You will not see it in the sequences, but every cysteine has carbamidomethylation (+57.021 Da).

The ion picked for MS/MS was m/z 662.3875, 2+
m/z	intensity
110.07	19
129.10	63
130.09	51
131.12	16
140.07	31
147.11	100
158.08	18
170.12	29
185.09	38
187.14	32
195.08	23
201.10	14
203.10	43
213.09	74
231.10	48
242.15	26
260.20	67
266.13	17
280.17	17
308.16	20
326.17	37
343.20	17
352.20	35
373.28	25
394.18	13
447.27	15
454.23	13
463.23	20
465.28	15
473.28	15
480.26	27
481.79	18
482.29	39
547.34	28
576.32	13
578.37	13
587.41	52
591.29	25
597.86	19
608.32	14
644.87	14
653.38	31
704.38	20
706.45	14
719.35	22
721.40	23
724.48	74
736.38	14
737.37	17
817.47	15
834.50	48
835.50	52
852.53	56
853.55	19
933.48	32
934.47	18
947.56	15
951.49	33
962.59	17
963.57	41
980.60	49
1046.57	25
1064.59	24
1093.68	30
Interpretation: ETLQQHK[hydroxyisobutyryl]LLK
P(correct): 0.90
Modified residues: hydroxyisobutyrylation on K7 | Formula: C59H102N16O18 | Precursor error: +3.5 ppm | Bonds covered: 9 of 9 | Protein match: Endoplasmin (Hsp90b1, P08113) | Location: 449-458
Ion assignments:
147.11  y1 +K
260.20  y2 +L
373.28  y3 +L
587.41  y4 +K[hydroxyisobutyryl]
724.48  y5 +H
852.53  y6 +Q
980.60  y7 +Q
1093.68  y8 +L
547.34  y8 2+
597.86  y9 2+ +T
231.10  b2 +ET
737.37  b6
951.49  b7 +K[hydroxyisobutyryl]
1064.59  b8 +L
129.10  y1-H2O
130.09  y1-NH3
835.50  y6-NH3
963.57  y7-NH3
482.29  y7-NH3 2+
213.09  b2-H2O
326.17  b3-H2O
454.23  b4-H2O
719.35  b6-H2O
933.48  b7-H2O
934.47  b7-NH3
1046.57  b8-H2O
203.10  a2
653.38  prec-H2O 2+
242.15  int(LQ)
266.13  int(QH)
343.20  int(TLQ)
352.20  int(HK[hydroxyisobutyryl])
465.28  int(HK[hydroxyisobutyryl]L)
480.26  int(QHK[hydroxyisobutyryl])
578.37  int(HK[hydroxyisobutyryl]LL)
608.32  int(QQHK[hydroxyisobutyryl])
110.07  imm. H

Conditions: The sample originates from Mus musculus. The peptides result from digestion with trypsin. Acquisition: HCD on Q Exactive Plus.